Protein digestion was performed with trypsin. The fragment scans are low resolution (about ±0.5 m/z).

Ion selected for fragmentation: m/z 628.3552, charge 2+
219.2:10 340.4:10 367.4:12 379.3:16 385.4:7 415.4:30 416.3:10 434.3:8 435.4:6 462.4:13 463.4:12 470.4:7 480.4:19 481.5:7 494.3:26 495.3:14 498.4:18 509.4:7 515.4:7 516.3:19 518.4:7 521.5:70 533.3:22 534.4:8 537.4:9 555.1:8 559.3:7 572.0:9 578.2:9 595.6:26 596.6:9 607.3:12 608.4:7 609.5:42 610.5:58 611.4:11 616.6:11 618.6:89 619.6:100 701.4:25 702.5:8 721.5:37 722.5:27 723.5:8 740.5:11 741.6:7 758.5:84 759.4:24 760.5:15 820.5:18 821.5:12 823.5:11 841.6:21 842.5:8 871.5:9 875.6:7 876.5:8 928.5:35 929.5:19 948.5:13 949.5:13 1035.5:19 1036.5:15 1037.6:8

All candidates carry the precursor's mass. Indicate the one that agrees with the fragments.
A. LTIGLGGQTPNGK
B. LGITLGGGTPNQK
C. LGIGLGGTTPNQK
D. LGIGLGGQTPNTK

A, which is LTIGLGGQTPNGK.

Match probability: 99%
Fragment matches: b4-H2O 367.4, b4 385.4, y4 415.4, y4 13C 416.3, a5 470.4, b5-H2O 480.4, b5-H2O 13C 481.5, b5 498.4, y5 516.3, y11 2+ 521.5, b6-H2O 537.4, y12 2+ 572.0, parent-H2O 2+ 619.6, y7 701.4, y7 13C 702.5, b8 740.5, y8 758.5, y8 13C 759.4, b9-H2O 823.5, b9 841.6, b9 13C 842.5, y9 871.5, y10 928.5, y10 13C 929.5